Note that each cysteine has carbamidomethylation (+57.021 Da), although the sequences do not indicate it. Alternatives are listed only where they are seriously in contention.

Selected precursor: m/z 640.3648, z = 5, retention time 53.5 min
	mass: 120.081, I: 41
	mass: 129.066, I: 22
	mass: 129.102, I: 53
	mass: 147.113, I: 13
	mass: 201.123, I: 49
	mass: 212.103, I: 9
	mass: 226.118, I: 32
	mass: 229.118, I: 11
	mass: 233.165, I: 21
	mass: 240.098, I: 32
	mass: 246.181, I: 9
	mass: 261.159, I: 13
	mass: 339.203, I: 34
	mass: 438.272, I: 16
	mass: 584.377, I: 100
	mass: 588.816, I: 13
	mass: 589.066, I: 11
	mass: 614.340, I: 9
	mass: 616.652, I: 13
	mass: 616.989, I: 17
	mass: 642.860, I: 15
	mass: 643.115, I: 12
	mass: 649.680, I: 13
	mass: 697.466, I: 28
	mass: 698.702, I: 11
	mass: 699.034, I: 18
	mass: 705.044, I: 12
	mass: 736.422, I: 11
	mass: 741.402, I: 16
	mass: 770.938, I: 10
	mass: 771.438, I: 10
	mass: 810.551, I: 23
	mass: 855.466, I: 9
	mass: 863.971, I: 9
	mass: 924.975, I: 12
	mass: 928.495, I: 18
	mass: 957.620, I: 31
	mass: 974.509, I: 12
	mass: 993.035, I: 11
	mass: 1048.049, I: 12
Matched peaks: 147.113 (y1+ +K); 246.181 (y2+ +V); 584.377 (y5+ +PQI); 697.466 (y6+ +I); 810.551 (y7+ +I); 957.620 (y8+ +F); 129.102 (y1-H2O+); 240.098 (b2-NH3+); 924.975 (b16-NH3++); 974.509 (b17-NH3++); 1048.049 (b18-NH3++); 339.203 (internal IPQ); 438.272 (internal PQIV); 120.081 (immonium F)
Best candidate: QQEGESRLNLVQRNVNVFKFIIPQIVK selected as M+1 [tentative, 55%]

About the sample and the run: The specimen is from Homo sapiens. Digestion of the proteins employed trypsin. Fragmentation used: HCD.